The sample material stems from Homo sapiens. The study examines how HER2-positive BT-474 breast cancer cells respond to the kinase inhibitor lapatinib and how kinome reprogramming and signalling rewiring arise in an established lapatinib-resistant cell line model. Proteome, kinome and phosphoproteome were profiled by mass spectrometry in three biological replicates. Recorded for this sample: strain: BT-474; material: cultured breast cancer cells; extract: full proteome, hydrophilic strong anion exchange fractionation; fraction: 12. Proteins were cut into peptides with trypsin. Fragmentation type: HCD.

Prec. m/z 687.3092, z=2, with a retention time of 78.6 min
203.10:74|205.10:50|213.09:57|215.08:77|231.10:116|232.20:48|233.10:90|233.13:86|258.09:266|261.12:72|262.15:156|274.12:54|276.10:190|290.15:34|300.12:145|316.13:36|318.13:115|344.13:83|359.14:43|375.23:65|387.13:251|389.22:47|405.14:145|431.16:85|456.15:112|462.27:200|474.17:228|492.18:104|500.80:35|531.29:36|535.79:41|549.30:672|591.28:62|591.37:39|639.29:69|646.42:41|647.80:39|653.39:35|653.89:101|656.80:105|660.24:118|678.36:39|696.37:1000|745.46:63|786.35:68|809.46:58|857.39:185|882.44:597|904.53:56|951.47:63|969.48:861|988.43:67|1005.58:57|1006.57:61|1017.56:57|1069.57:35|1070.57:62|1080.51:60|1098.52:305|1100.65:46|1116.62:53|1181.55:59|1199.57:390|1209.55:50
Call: (carb)-MTESWFSSLSR
Match probability: 99%
Runners-up: none in contention
Mods: carbamylation on the N-terminus | Molecular formula: C59H88N16O20S | Theoretical neutral mass: 1372.6082 Da | Mass error: -3.1 ppm | Matched intensity: 74% | Protein match: 26S proteasome non-ATPase regulatory subunit 5 (PSMD5, Q16401) | Protein's organism: Homo sapiens | Order not shown by the fragments: S10-R11
Assignments:
203.10:74 <internal TE-CO>|205.10:50 <?>|213.09:57 <internal TE-H2O>|215.08:77 <?>|231.10:116 <internal TE>|232.20:48 <?>|233.10:90 <?>|233.13:86 <?>|258.09:266 <b2-H2O>|261.12:72 <?>|262.15:156 <y2>|274.12:54 <internal SW>|276.10:190 <b2>|290.15:34 <?>|300.12:145 <internal TES-H2O>|316.13:36 <?>|318.13:115 <internal TES>|344.13:83 <?>|359.14:43 <?>|375.23:65 <y3>|387.13:251 <b3-H2O>|389.22:47 <?>|405.14:145 <b3>|431.16:85 <?>|456.15:112 <?>|462.27:200 <y4>|474.17:228 <b4-H2O>|492.18:104 <b4>|500.80:35 <?>|531.29:36 <y5-H2O>|535.79:41 <?>|549.30:672 <y5>|591.28:62 <y10-H2O^2>|591.37:39 <?>|639.29:69 <?>|646.42:41 <?>|647.80:39 <?>|653.39:35 <?>|653.89:101 <?>|656.80:105 <?>|660.24:118 <b5-H2O>|678.36:39 <y6-H2O>|696.37:1000 <y6>|745.46:63 <?>|786.35:68 <?>|809.46:58 <?>|857.39:185 <?>|882.44:597 <y7>|904.53:56 <?>|951.47:63 <y8-H2O>|969.48:861 <y8>|988.43:67 <?>|1005.58:57 <?>|1006.57:61 <?>|1017.56:57 <?>|1069.57:35 <?>|1070.57:62 <?>|1080.51:60 <y9-H2O>|1098.52:305 <y9>|1100.65:46 <?>|1116.62:53 <?>|1181.55:59 <y10-H2O>|1199.57:390 <y10>|1209.55:50 <?>